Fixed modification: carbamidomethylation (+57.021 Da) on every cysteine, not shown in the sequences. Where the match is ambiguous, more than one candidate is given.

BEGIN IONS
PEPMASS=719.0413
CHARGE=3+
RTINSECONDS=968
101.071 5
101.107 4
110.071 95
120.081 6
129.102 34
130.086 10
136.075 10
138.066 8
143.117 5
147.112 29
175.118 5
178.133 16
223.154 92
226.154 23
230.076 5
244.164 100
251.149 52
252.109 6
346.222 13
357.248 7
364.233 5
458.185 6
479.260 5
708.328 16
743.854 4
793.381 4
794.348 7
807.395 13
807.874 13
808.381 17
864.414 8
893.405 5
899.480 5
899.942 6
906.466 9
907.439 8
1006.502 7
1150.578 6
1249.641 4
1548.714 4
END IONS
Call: HILDNDVVVNHNDELALPK - confident, 99%
Modifications: none
Share of listed intensity explained: 86%
Backbone bonds with an ion: 13 of 18
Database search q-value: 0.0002
Ion assignments: Imm-K = 101.11; Imm-H = 110.07; y1-H2O = 129.10; y1-NH3 = 130.09; y1 = 147.11; a2 = 223.15; y2-H2O = 226.15; internal DN = 230.08; y2 = 244.16; b2 = 251.15; internal NH = 252.11; b3-H2O = 346.22; y3 = 357.25; b3 = 364.23; internal LDND = 458.19; b4 = 479.26; b6 = 708.33; b7 = 807.40; b14^2 = 807.87; b14^2+i = 808.38; b15^2 = 864.41; y8 = 899.48; b16^2 = 899.94; b8 = 906.47; y10 = 1150.58; y11 = 1249.64

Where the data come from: Proteins were cut into peptides with trypsin. Setup: Q Exactive HF, HCD.